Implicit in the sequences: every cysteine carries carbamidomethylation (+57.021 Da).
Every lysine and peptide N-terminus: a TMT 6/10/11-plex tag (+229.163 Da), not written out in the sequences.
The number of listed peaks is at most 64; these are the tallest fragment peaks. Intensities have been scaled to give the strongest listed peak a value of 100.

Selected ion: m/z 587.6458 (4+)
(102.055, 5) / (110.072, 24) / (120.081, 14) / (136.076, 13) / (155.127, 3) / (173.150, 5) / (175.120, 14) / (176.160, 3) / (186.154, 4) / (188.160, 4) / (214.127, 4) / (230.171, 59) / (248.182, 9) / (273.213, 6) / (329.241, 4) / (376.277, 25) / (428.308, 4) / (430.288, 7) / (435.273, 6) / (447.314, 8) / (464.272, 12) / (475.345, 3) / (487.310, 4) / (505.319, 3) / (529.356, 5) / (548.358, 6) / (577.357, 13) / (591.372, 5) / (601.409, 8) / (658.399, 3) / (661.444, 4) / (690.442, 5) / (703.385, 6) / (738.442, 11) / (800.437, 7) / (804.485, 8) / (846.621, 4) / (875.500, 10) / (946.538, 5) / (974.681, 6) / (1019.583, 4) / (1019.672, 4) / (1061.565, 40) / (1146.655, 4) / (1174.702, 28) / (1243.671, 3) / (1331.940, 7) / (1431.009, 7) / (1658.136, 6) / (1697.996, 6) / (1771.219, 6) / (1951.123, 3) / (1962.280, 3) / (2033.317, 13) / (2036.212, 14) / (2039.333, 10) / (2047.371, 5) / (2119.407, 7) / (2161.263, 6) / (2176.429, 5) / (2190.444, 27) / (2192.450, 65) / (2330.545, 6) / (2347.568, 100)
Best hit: AYILNLVKQIKK (very high, 99%)
Intensity explained: 39%; Source protein: T-complex protein 1 subunit delta (CCT4, P50991); Protein positions: 281-292; Species: Homo sapiens; Stretches of unproven order: I10-K11
Fragment annotation: y1 at 376.277; y3 at 846.621; y4 at 974.681; y5 at 1331.940; y6 at 1431.009; y8 at 1658.136; y9 at 1771.219; y11 at 2047.371; b2 at 464.272; b3 at 577.357; b4 at 690.442; b5 at 804.485; a1 at 273.213; precursor at 2347.568; imm. Y at 136.076; whole tag at 230.171

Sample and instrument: The analysed material came from Homo sapiens. The sample: strain: iPSC line with NKX2-1 GFP and SFTPC tdTomato reporters; material: iPSC-derived alveolar epithelial type 2 cells; genotype: doxycycline-inducible KRAS G12D in AAVS1; extract: whole proteome; tmt mix: doxycycline vs vehicle. For digestion, trypsin was used. Measured on Q Exactive HF-X. The software merged each recognised isotope cluster into one peak at charge 1.